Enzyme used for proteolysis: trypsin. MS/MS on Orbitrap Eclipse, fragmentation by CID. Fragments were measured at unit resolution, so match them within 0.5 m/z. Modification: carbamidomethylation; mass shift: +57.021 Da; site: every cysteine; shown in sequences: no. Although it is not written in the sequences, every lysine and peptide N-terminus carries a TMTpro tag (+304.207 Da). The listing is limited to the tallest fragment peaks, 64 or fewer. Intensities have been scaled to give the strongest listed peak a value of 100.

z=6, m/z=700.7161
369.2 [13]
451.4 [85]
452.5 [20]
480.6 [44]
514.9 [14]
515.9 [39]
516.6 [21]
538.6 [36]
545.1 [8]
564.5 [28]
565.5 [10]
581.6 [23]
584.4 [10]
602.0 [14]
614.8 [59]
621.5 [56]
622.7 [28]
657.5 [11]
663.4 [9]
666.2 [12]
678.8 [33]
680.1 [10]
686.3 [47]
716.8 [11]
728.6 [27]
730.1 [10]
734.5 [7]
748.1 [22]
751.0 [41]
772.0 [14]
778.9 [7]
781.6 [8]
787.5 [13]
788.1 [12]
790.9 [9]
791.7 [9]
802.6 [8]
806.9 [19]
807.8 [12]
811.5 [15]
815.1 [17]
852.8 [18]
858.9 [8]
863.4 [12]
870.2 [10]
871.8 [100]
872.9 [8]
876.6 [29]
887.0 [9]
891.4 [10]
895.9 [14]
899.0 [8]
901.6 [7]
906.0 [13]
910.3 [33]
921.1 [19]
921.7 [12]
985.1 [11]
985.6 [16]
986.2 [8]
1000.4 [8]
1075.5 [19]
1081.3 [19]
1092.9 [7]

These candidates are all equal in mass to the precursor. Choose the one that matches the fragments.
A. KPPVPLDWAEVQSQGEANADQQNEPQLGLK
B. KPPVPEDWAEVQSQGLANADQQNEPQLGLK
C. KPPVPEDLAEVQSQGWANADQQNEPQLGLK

A fits best. The b and y ion matches total 18 for A, 15 for B and 16 for C.

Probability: 0.99
Peak identities:
y1: 451.4
y1 iso1: 452.5
y6(2+): 480.6
b4(2+): 515.9
y7(2+): 545.1
y2: 564.5
y2 iso1: 565.5
y8(2+): 602.0
y3: 621.5
b7(2+): 678.8
y10(2+): 730.1
y4: 734.5
b10(2+): 871.8
b11(2+): 921.1
b12(2+): 985.1
b14(2+): 1092.9